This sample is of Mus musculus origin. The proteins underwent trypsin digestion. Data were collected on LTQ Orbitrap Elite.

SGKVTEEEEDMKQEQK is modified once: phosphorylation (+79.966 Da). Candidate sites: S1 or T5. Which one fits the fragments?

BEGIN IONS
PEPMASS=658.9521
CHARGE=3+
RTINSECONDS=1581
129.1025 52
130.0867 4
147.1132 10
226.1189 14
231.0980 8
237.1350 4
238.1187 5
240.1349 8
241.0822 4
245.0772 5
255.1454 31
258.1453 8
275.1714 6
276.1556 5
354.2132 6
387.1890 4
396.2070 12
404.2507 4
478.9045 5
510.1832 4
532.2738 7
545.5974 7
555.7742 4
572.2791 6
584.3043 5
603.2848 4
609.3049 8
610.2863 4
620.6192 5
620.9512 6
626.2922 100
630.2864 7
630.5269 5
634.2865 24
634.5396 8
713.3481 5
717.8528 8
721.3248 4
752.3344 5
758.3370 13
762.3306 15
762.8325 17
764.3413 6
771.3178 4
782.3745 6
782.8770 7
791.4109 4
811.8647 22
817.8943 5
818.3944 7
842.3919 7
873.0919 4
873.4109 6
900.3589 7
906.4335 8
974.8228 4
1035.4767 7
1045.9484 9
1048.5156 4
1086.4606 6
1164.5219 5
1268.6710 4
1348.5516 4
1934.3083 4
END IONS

Assigned site S1: S[+79.9663]GKVTEEEEDMKQEQK. It is S1, and not T5, that fits y12^2+ at 762.3306 and y13^2+ at 811.8647.

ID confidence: near certain
Assigned peaks: 129.1025 -> y1-H2O, 130.0867 -> y1-NH3, 147.1132 -> y1, 231.0980 -> internal-TE, 245.0772 -> internal-ED, 255.1454 -> b3-H3PO4, 258.1453 -> y2-NH3, 275.1714 -> y2, 354.2132 -> b4-H3PO4, 387.1890 -> y3-NH3, 396.2070 -> y6^2+, 532.2738 -> y4, 584.3043 -> b6-H3PO4, 603.2848 -> y15^3+, 626.2922 -> parent-H3PO4^3+, 713.3481 -> b7-H3PO4, 762.3306 -> y12^2+, 762.8325 -> y12^2+ 13C, 791.4109 -> y6, 811.8647 -> y13^2+, 842.3919 -> b8-H3PO4, 906.4335 -> y7, 1035.4767 -> y8, 1086.4606 -> b10-H3PO4, 1164.5219 -> y9